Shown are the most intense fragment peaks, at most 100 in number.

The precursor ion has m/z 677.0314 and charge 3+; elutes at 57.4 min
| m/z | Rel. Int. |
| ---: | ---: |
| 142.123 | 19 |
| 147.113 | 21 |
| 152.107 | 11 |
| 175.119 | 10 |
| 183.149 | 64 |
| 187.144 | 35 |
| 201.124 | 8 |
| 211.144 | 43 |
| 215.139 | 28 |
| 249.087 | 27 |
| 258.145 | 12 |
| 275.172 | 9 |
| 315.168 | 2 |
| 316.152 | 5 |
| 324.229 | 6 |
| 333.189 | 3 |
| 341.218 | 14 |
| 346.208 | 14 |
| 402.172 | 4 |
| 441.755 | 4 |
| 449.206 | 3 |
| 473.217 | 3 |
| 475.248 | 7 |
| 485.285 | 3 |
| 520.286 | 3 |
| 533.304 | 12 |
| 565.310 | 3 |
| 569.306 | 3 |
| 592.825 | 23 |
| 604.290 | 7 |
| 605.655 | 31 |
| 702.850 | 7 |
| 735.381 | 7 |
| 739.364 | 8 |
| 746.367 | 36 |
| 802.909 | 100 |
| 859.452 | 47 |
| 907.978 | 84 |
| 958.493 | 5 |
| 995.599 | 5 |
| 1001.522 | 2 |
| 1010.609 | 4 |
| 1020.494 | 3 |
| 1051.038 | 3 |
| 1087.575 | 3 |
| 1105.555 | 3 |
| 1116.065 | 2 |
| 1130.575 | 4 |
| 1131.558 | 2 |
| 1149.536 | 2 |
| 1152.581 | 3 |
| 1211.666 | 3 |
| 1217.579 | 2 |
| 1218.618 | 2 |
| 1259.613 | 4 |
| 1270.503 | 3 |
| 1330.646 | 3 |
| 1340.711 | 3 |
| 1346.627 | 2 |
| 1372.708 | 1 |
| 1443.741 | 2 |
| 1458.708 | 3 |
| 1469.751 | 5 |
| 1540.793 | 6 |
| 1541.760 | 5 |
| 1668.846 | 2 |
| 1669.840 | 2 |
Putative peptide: LTPLLSVRESLSEEEAQK (99%)
Chemical formula: C87H149N23O32 | Calculated mass: 2028.0739 Da | Intensity explained: 70% | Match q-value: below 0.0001 | From protein: Serrate RNA effector molecule homolog (Srrt, Q99MR6) | Stretches of unproven order: V7-R8, S10-E13
Peak labels:
147.113 → y1
275.172 → y2
346.208 → y3
475.248 → y4
604.290 → y5
1020.494 → y9
1149.536 → y10
702.850 → y12²⁺
746.367 → y13²⁺
802.909 → y14²⁺
859.452 → y15²⁺
907.978 → y16²⁺
605.655 → y16³⁺
958.493 → y17²⁺
215.139 → b2
258.145 → y2-NH3
402.172 → y7-NH3²⁺
187.144 → a2
183.149 → int. PL-CO
201.124 → int. LS
211.144 → int. PL
324.229 → int. PLL

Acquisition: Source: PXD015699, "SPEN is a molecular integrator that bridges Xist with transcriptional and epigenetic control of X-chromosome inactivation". Sample source (organism): Mus musculus. Cleavage enzyme: trypsin. The instrument was Q Exactive HF-X, and the fragmentation method was HCD.